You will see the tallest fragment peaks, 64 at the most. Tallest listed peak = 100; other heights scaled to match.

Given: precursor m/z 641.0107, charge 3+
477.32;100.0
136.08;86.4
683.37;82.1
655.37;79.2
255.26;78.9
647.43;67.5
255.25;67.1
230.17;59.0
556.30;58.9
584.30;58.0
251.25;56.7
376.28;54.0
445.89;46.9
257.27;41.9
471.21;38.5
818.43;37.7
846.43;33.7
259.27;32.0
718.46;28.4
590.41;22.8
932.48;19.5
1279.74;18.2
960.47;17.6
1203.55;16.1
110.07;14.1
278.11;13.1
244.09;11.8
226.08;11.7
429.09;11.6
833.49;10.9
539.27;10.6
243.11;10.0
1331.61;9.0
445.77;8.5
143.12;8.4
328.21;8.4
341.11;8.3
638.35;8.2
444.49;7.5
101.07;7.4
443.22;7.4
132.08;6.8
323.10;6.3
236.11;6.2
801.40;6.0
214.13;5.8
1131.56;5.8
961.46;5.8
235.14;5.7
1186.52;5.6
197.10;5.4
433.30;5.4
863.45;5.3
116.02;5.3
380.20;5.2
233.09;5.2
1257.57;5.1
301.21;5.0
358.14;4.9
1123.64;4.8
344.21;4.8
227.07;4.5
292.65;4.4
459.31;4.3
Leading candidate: RGPC(+57.02)IVYNQDAGLTK(+229.16), 0.99
Theoretical neutral mass: 1920.0090 Da
Intensity explained: 65%
Cleavages seen: 12 of 14
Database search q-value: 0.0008
Residues the ladder does not order: R1-G2, P3-C4
Matched peaks:
101.07: imm Q
136.08: imm Y
197.10: b2-NH3
214.13: b2
230.17: tag ion
236.11: b4 2+
243.11: NQ internal
244.09: QD internal
278.11: YN internal
292.65: b5 2+
358.14: NQD internal
376.28: y1
443.22: a4
459.31: y2-H2O
471.21: b4
477.32: y2
556.30: a5
584.30: b5
590.41: y3
647.43: y4
655.37: a6
683.37: b6
718.46: y5
818.43: a7
833.49: y6
846.43: b7
932.48: a8
960.47: b8
1186.52: b10-NH3
1203.55: b10
1257.57: b11-NH3
1331.61: b12

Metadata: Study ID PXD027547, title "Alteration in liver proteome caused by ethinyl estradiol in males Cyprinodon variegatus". The material is from Cyprinodon variegatus. Sample conditions: run type: fraction series; material: liver; sex: male; TMT mix: 5 ethinyl estradiol 100 ng/L pools and 5 solvent control (DMSO) pools; time: 7 days exposure. The protease here was trypsin. Spectra were acquired on LTQ Orbitrap Elite.